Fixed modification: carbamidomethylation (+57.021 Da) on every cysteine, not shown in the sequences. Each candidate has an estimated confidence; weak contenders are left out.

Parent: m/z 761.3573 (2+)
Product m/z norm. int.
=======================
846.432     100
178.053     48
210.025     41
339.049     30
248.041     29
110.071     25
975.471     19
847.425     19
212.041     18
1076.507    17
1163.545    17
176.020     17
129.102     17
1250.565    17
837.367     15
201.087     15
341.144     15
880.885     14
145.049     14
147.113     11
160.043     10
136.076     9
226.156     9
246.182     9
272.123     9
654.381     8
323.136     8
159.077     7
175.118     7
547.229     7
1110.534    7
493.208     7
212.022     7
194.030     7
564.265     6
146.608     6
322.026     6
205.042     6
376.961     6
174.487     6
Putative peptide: EAASSTEPGTSSLER, probability 99%
Mods: none | Chemical formula: C60H100N18O28 | Precursor error: +3.0 ppm | Cleavages seen: 7 of 14 | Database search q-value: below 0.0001 | Order not shown by the fragments: E1-A2, P8-E14
Peak annotations:
* 175.12 = y1
* 201.09 = b2
* 272.12 = b3
* 341.14 = b4-H2O
* 547.23 = b6
* 846.43 = y8
* 975.47 = y9
* 1076.51 = y10
* 1163.55 = y11
* 1250.57 = y12

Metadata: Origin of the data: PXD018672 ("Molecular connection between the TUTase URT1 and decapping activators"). Organism: Arabidopsis thaliana. Proteolytic enzyme: trypsin.